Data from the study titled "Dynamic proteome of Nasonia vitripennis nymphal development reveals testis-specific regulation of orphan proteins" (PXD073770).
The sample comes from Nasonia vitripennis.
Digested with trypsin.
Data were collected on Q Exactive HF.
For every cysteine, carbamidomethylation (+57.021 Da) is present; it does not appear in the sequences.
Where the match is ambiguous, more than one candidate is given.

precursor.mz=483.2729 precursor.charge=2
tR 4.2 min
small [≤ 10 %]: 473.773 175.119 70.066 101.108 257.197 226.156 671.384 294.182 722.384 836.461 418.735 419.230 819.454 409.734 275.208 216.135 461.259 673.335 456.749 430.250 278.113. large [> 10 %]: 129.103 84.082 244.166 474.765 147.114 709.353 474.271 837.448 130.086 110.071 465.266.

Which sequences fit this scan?
KKNYSTPK
Match confidence: firm, 98%
Runners-up: -

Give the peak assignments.
ion	m/z
y1-H2O	129.103
immonium K-NH3	84.082
y2	244.166
prec-NH3^2	474.765
y1	147.114
y6	709.353
prec-H2O^2	474.271
y7	837.448
y1-NH3	130.086
immonium P	70.066
a1	101.108
b2	257.197
y2-H2O	226.156
b6	722.384
y7^2	419.230